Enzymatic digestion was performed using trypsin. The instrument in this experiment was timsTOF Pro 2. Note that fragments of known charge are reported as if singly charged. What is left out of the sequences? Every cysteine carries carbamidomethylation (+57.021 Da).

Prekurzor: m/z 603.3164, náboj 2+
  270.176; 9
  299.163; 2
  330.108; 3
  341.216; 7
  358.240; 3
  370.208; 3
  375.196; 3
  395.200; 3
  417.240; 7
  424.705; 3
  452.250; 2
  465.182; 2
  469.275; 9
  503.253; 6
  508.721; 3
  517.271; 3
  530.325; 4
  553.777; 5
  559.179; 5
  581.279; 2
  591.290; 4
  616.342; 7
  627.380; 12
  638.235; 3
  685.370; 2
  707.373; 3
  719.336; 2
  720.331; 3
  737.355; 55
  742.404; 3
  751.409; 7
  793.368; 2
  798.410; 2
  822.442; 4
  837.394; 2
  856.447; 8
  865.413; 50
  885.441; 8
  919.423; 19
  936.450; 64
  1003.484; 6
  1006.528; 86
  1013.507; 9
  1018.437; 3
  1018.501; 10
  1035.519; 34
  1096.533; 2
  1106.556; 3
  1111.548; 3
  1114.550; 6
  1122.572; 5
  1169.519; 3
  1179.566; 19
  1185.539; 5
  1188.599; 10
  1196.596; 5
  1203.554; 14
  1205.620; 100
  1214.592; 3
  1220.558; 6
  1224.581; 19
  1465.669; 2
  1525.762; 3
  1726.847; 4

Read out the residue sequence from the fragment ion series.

At charge 2+, a precursor m/z of 603.3164 gives a neutral mass of 1204.618 Da.

The y ladder begins at 19.018 (water plus a proton) and is read from the C-terminus:
y ion 375.196: +356.178 = an open gap
y ion 503.253: +128.057 = Q
y ion 737.355: +234.102 = a gap that could be A + Y, or F + S, or H + P
y ion 865.413: +128.058 = Q
y ion 936.450: +71.037 = A
y ion 1035.519: +99.069 = V
y ion 1106.556: +71.037 = A
Interval from the last y ion to the full peptide (MH+): 99.07 = V

Stepping through the b ions from the N-terminus, beginning from a proton (1.007):
b ion 270.176: +269.169 = a gap that could be L/I + R
b ion 341.216: +71.040 = A
b ion 469.275: +128.059 = Q
b ion 616.342: +147.067 = F

Across the two ladders, b 616.342 to the complement of y 503.253: 87.04 = S

These steps get as far as VAVAQFSQ<356.178>, leaving the gaps open.

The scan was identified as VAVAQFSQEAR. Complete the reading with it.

356.178 = EAR (calculated 356.181)
Whole peptide: calculated 1204.620 Da, measured 1204.618.

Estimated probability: 99%
Peaks accounted for: 270.18 b_3, 341.22 b_4, 370.21 internal AVAQ, 375.20 y_3, 452.25 b_5-NH3, 469.28 b_5, 503.25 y_4, 553.78 y_10²⁺, 616.34 b_6, 685.37 b_7-H2O, 719.34 y_6-H2O, 720.33 y_6-NH3, 737.36 y_6, 865.41 y_7, 919.42 y_8-NH3, 936.45 y_8, 1013.51 b_10-H2O, 1018.50 y_9-NH3, 1035.52 y_9, 1106.56 y_10, 1205.62 precursor